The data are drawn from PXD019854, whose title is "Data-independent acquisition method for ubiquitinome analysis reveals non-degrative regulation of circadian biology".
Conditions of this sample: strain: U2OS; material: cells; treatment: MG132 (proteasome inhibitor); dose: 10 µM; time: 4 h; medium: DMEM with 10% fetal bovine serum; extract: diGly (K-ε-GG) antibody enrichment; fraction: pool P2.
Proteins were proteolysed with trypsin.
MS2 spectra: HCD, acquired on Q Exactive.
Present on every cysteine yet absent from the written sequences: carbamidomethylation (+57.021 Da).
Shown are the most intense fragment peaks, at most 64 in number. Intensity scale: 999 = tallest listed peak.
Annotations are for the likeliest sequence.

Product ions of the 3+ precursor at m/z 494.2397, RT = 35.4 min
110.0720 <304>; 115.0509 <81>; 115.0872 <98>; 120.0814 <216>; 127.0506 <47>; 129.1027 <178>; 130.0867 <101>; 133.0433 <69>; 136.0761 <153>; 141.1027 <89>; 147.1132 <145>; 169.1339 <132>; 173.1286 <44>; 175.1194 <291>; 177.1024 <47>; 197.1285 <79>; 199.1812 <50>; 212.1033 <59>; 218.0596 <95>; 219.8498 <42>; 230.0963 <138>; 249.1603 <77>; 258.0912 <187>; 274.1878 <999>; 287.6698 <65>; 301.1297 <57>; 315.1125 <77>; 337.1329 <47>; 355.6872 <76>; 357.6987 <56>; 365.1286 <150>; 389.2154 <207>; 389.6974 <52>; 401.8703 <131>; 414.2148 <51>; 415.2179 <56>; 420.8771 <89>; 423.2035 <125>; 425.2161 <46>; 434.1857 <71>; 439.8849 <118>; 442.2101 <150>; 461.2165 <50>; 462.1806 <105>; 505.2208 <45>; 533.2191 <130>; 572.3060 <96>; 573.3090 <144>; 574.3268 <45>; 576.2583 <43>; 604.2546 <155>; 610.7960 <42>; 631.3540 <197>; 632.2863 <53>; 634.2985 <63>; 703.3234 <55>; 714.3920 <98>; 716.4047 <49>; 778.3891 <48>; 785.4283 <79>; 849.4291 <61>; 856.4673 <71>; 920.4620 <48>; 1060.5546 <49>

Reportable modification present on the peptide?
Yes. Modification list: oxidation on M8 and a diglycine remnant of ubiquitin on K9.

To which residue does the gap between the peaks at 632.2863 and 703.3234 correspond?
The step is 71.0371; alanine (A) has residue mass 71.0371 and matches it.

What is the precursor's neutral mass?
Evaluating 3 × (m/z − 1.00728) gives 1479.697 Da.

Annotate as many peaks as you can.
y1 175.1194
y2 274.1878
y3 389.2154
y4 631.3540
y5 778.3891
y5^2 389.6974
y6 849.4291
y6^2 425.2161
y7 920.4620
y11^3 461.2165
b2 197.1285
b6 632.2863
b7 703.3234
y5-CH4SO 714.3920
y5-CH4SO^2 357.6987
y6-CH4SO 785.4283
y7-CH4SO 856.4673
y9-CH4SO 1060.5546
a2 169.1339
int. PCG 315.1125
int. CGF 365.1286
int. PCGF 462.1806
int. PCGFA 533.2191
int. PCGFAA 604.2546
Imm-F 120.0814
Imm-C(cam) 133.0433

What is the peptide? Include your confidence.
* VPCGFAAM(+15.99)K(+114.04)DVR 0.99